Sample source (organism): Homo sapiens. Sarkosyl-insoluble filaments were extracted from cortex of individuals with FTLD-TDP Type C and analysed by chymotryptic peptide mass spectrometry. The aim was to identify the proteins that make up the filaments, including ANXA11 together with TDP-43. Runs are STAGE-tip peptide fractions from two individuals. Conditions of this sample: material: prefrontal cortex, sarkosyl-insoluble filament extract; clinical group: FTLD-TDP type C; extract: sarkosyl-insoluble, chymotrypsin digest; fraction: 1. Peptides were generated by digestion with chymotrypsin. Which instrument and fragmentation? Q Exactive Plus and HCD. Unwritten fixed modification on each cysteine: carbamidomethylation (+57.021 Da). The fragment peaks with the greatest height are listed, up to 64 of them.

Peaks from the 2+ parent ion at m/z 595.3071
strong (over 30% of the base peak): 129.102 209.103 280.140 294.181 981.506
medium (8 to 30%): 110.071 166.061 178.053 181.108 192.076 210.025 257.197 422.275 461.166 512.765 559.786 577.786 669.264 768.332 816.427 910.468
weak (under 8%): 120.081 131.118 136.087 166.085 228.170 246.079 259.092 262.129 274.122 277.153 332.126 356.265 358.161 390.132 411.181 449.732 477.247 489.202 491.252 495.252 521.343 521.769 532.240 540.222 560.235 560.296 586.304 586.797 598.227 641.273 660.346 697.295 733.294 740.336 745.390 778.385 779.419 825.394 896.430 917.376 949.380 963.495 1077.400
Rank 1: AHAMEEVKKF
Match confidence: very strong
Elemental formula: C53H84N14O15S | Calculated monoisotopic mass: 1188.5961 Da | Precursor mass error: +3.0 ppm | Matched intensity: 63% | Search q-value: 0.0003 | Observed mass: 1188.600 Da | Peptide ends: one end was not made by the enzyme | Residues the ladder does not order: none
Peaks accounted for: 209.103: b2, 280.140: b3, 981.506: y8, 294.181: y2, 181.108: a2, 669.264: b6, 768.332: b7, 559.786: y9 2+, 110.071: imm. H, 257.197: KK internal, 512.765: b9 2+, 422.275: y3, 910.468: y7, 461.166: AMEE internal, 540.222: b5, 120.081: imm. F, 228.170: VK internal, 411.181: b4, 390.132: MEE internal, 166.085: y1, 896.430: b8, 521.343: y4, 277.153: y2-NH3, 740.336: a7, 489.202: MEEV internal, 262.129: b3-H2O, 586.304: precursor-H2O 2+, 358.161: EEV internal, 259.092: EE internal, 963.495: y8-H2O, 586.797: precursor-NH3 2+, 332.126: AME internal, 491.252: y8 2+, 641.273: a6, 356.265: VKK internal